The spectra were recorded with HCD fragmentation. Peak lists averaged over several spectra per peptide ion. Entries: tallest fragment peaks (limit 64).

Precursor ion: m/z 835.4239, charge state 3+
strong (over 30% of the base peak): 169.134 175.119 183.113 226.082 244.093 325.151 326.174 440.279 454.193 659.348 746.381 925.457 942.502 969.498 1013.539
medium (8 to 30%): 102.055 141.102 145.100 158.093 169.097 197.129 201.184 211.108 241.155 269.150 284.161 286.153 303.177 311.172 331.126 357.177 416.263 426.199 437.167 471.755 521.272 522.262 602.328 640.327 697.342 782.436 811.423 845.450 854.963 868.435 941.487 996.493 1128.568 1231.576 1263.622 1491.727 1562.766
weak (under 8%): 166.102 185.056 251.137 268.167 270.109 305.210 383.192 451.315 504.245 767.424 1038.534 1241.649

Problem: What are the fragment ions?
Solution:
* 175.119 = y1
* 303.177 = y3
* 416.263 = y4
* 602.328 = y6
* 659.348 = y7
* 746.381 = y8
* 845.450 = y9
* 942.502 = y10
* 471.755 = y10²⁺
* 1013.539 = y11
* 1128.568 = y12
* 1241.649 = y13
* 1263.622 = b9
* 1491.727 = b11
* 1562.766 = b12
* 158.093 = y1-NH3
* 286.153 = y3-NH3
* 226.082 = internal GGE-H2O
* 244.093 = internal GGE
* 268.167 = internal APV
* 284.161 = internal PVS
* 331.126 = internal SGGE
* 357.177 = internal NEL
* 383.192 = internal DAPV
* 102.055 = imm(E)
* 305.210 = tag ion

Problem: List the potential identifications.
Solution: (+304.21)-Q(-17.03)VNELGGDYLDAPVSGGEIGAR (very strong, 99%)